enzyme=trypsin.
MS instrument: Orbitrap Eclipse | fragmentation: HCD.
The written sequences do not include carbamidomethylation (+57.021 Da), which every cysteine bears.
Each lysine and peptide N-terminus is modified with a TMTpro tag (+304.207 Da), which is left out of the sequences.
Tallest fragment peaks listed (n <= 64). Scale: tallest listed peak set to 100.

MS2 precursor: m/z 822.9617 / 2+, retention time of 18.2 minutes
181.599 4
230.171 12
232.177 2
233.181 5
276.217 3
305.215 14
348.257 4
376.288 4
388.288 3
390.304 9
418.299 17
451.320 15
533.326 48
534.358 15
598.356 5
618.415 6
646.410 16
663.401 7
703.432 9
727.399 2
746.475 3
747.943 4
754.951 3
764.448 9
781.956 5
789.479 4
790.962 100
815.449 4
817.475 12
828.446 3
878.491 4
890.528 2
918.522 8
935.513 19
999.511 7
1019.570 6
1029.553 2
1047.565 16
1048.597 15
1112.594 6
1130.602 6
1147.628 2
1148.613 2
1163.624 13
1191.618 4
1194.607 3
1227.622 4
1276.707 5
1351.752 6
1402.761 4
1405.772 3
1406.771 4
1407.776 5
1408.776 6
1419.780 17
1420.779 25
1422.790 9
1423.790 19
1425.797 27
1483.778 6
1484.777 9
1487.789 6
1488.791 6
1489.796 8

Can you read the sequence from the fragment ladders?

Given a precursor m/z of 822.9617 and a charge of 2+, the neutral mass equals 1643.909 Da.

y-ion series, C-terminus onward, starting at 19.018 (water plus a proton):
y1 451.320: +432.302 = K(+304.21)
y2 598.356: +147.036 = M(+15.99)
y3 727.399: +129.043 = E
y4 828.446: +101.047 = T
y6 999.511: +171.065 = a gap that may be G + N (this step gives no order)
y7 1112.594: +113.083 = L/I
y8 1227.622: +115.028 = D
MH+ exceeds the last y ion by 417.29, corresponding to L/I with the terminal +304.21

From the N-terminus, the b series, with one proton (1.007) as its origin:
b1 418.299: +417.292 = L/I with the terminal +304.21
b2 533.326: +115.027 = D
b3 646.410: +113.084 = L/I
b4 703.432: +57.022 = G
b5 817.475: +114.043 = N
b6 918.522: +101.047 = T
b7 1047.565: +129.043 = E
b8 1194.607: +147.042 = M(+15.99)
Between the last b ion and the whole peptide (MH+ - H2O): 432.30 = K(+304.21)

Match = LDIGNTEM[Oxidation]K, mass (calc.) = 1643.905 Da. The steps do not tell L from I, so the letters chosen there are not shown by the ladders.

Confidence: 0.99
Assigned peaks:
305.215,whole tag
390.304,a1+
418.299,b1+
451.320,y1+
533.326,b2+
534.358,y2-CH4SO+
598.356,y2+
618.415,a3+
646.410,b3+
663.401,y3-CH4SO+
703.432,b4+
727.399,y3+
764.448,y4-CH4SO+
789.479,a5+
790.962,p-CH4SO++
817.475,b5+
828.446,y4+
878.491,y5-CH4SO+
890.528,a6+
918.522,b6+
935.513,y6-CH4SO+
999.511,y6+
1019.570,a7+
1029.553,b7-H2O+
1047.565,b7+
1048.597,y7-CH4SO+
1112.594,y7+
1130.602,b8-CH4SO+
1163.624,y8-CH4SO+
1194.607,b8+
1227.622,y8+